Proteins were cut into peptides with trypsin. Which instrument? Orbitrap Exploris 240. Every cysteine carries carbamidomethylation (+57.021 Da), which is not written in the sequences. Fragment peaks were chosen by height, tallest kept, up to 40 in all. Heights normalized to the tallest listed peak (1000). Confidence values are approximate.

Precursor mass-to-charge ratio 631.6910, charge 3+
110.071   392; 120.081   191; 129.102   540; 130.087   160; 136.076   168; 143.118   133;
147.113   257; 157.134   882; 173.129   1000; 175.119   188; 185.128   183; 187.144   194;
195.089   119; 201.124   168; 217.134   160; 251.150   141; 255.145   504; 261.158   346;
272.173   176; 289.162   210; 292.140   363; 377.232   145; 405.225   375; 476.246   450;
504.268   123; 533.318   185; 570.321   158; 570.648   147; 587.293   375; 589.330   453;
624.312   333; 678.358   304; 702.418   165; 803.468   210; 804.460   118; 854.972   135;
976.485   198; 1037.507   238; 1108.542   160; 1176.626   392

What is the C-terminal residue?
K (lysine).

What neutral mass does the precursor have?
1892.051 Da, i.e. (m/z − 1.00728) × 3.

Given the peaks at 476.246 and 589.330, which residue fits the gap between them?
The peaks are 113.084 apart, matching leucine or isoleucine (L/I) with residue mass 113.084.

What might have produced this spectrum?
ALPGHLKPFETLLSQNK
How sure: 0.99
Next best: none

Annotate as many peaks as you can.
110.07 imm(H) | 120.08 imm(F) | 129.10 y1-H2O | 130.09 y1-NH3 | 147.11 y1 | 157.13 a2 | 185.13 b2 | 261.16 y2 | 292.14 internal-PGH | 405.23 internal-LPGH | 476.25 y4 | 533.32 internal-PGHLK | 570.32 y15³⁺ | 589.33 y5 | 702.42 y6 | 803.47 y7 | 854.97 y15²⁺ | 1176.63 y10